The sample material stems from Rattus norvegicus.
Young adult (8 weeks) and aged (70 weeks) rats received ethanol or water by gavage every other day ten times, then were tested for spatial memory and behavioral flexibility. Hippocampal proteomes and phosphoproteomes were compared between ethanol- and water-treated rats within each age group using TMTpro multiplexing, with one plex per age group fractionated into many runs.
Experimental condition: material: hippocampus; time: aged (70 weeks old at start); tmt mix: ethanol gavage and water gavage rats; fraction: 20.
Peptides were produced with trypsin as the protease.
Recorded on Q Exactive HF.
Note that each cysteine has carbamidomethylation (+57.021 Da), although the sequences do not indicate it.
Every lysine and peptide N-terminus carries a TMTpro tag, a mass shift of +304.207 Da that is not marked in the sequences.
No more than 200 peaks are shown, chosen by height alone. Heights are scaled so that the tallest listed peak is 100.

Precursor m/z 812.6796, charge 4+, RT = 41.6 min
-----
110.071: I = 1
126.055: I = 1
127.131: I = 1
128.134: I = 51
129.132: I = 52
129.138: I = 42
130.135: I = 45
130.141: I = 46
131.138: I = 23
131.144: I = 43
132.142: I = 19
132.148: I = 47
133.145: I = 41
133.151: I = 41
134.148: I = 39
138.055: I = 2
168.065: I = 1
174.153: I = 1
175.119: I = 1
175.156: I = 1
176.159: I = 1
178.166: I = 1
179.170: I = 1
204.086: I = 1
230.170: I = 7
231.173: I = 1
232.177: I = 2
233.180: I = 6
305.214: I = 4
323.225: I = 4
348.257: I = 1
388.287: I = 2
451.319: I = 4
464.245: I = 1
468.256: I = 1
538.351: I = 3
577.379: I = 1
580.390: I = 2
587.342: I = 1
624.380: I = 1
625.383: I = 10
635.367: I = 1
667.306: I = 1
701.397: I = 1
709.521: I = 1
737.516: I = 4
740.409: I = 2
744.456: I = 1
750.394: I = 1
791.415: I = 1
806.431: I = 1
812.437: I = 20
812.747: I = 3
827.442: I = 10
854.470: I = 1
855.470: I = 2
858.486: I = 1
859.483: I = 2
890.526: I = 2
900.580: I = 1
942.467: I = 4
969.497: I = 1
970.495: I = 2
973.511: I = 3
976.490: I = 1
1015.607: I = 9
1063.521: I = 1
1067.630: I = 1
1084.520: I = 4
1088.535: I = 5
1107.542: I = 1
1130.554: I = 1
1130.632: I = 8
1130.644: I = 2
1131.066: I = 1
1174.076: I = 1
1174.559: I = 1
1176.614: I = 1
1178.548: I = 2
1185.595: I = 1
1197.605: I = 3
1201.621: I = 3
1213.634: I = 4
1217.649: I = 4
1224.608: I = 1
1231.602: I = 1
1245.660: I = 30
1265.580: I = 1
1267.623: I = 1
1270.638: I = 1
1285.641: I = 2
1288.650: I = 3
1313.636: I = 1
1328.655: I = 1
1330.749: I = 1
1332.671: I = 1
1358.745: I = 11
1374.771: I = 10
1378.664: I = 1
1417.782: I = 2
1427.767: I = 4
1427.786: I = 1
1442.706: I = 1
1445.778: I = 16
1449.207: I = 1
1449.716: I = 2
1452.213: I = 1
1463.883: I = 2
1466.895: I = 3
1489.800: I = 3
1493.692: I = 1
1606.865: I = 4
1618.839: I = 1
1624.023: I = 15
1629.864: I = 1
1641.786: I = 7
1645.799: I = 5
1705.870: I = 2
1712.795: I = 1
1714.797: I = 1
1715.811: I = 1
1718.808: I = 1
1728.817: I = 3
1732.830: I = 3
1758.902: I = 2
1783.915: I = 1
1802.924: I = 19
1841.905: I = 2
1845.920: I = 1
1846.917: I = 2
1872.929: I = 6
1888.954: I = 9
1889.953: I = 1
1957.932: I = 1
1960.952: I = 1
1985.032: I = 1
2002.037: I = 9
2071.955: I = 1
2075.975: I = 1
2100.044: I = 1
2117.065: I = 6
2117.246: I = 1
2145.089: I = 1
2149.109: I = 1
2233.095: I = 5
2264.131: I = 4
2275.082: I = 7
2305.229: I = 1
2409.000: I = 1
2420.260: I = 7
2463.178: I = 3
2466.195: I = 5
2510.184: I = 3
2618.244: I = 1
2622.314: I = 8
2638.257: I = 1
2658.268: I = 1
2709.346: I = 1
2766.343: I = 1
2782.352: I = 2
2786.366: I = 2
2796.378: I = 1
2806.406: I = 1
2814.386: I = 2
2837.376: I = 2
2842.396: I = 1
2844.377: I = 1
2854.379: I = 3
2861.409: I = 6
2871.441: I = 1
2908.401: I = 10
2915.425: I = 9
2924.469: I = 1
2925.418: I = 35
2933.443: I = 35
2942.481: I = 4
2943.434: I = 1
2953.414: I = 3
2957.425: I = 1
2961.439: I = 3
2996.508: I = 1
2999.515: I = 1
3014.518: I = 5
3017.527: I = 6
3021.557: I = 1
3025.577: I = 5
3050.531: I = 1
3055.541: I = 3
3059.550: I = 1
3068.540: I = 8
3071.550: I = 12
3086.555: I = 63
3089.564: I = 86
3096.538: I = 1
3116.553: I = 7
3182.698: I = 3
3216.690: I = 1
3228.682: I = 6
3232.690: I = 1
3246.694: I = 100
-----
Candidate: KYDDDISPSEDKDSDSSK
Confidence: very high, 99%
Modifications: only the fixed ones; Formula: C114[13C]28H227N25[15N]8O51; Calculated mass: 3246.6886 Da; Precursor mass error: +0.2 ppm; Intensity explained: 49%; Backbone bonds with an ion: 17 of 17; Observed mass: 3246.689 Da
Explained peaks: 127.13 tag reporter; 128.13 tag reporter; 129.13 tag reporter; 129.14 tag reporter; 130.14 tag reporter; 130.14 tag reporter; 131.14 tag reporter; 131.14 tag reporter; 132.14 tag reporter; 132.15 tag reporter; 133.15 tag reporter; 133.15 tag reporter; 134.15 tag reporter; 305.21 whole tag; 451.32 y1; 538.35 y2; 625.38 y3; 635.37 KDS internal; 709.52 a1; 737.52 b1; 740.41 y4; 750.39 DKDS internal; 806.43 b9-H2O 2+; 827.44 y5; 900.58 b2; 942.47 y6; 976.49 PSEDKD internal; 1015.61 b3; 1130.63 b4; 1174.56 y16 2+; 1245.66 b5; 1330.75 a6; 1358.75 b6; 1374.77 y7; 1417.78 a7; 1427.77 b7-H2O; 1445.78 b7; 1489.80 y8; 1618.84 y9; 1629.86 b9; 1705.87 y10; 1758.90 b10; 1802.92 y11; 1872.93 y12-NH3; 1985.03 y13-H2O; 2100.04 y14-H2O; 2233.10 y15